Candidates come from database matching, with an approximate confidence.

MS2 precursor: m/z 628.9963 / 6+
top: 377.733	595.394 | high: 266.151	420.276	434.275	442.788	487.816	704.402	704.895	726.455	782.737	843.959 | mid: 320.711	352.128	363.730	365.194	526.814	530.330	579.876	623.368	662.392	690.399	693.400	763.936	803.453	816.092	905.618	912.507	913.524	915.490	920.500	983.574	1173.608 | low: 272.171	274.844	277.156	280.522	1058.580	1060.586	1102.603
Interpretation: VHQPSTLTFAELVDDYEHYIKEGLEKPVEIIR (low)
Matched peaks:
726.46 y6+
782.74 y19+++
365.19 b3+
912.51 y15++
530.33 y4+
363.73 y6++
983.57 y8+
1173.61 y19++
1058.58 y17++

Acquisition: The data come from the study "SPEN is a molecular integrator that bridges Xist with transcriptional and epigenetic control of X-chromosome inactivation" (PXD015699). The sample was taken from Mus musculus. The study asks how the Xist-binding protein SPEN mediates gene silencing during X-chromosome loss of activity in mouse embryos and embryonic stem cells. Proteomics after GFP-trap pull-down from nuclear extracts was used to identify protein partners of SPEN's SPOC domain. The sample: material: nuclear extract; extract: GFP-trap immunoprecipitate. The enzyme used for digestion was trypsin. The spectra come from Q Exactive HF-X, and fragmentation was by HCD.